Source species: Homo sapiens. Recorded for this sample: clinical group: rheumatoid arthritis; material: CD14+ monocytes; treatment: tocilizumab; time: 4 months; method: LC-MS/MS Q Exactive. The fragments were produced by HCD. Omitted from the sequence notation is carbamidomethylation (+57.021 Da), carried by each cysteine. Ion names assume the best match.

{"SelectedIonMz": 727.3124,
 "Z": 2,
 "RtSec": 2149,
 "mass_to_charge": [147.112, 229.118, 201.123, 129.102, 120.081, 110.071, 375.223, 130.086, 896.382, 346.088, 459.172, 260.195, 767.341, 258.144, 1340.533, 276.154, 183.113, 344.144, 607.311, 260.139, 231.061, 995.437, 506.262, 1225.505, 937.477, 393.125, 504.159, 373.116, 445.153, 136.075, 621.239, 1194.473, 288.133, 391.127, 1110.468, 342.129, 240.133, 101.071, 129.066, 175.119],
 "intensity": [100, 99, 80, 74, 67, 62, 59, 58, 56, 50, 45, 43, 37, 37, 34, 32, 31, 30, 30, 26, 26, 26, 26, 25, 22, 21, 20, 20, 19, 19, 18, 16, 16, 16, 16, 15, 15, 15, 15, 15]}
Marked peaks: y1+ 147.112, y2+ 276.154, y3+ 375.223, y4+ 506.262, y5+ 607.311, y6+ 767.341, y7+ 896.382, y9+ 1110.468, y10+ 1225.505, y11+ 1340.533, b2+ 229.118, b3+ 344.144, b4+ 459.172, y1-H2O+ 129.102, y1-NH3+ 130.086, y2-H2O+ 258.144, a2+ 201.123, int(DD) 231.061, int(DDD) 346.088, int(ECT-H2O) 373.116, int(ECT) 391.127, int(CTM) 393.125, int(DDDV) 445.153
Proposed peptides:
1. IDDDVECTMVEK - very strong
Modified residues: only the fixed ones; Explained intensity: 69%; Bond coverage: 11 of 11; Protein: Protein kinase C delta type (PRKCD, Q05655); Taxon: Homo sapiens; Observed mass: 1452.610 Da; Residues whose order the peaks leave open: none